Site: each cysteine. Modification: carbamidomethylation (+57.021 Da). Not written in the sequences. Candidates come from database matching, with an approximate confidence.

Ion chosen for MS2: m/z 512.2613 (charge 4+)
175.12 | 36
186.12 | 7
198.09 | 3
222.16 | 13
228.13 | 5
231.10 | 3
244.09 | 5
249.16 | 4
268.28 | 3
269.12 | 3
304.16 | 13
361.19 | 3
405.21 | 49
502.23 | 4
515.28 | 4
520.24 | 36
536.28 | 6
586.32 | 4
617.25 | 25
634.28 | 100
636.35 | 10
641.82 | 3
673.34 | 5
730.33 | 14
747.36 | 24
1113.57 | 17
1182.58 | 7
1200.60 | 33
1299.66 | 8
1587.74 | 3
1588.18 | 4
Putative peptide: KGSIEAANRADSVLNDTER
Match confidence: 99%
PTMs: none
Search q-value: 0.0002
Species: Verticillium dahliae
Precursor neutral mass: 2045.016 Da
Peak assignments:
y1	175.12
b2	186.12
internal-LN	228.13
internal-TE	231.10
y2	304.16
y3	405.21
y4-H2O	502.23
b5	515.28
y4	520.24
b6	586.32
y5-NH3	617.25
y5	634.28
b13-NH3++	641.82
y6-NH3	730.33
y6	747.36
b11	1113.57
b12-H2O	1182.58
b12	1200.60
b13	1299.66

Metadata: The biological source of the sample is Verticillium dahliae JR2. Digestion was done with trypsin. The measurements were made on Q Exactive HF. Fragment m/z values are singly charged equivalents where a charge could be assigned, and as recorded otherwise.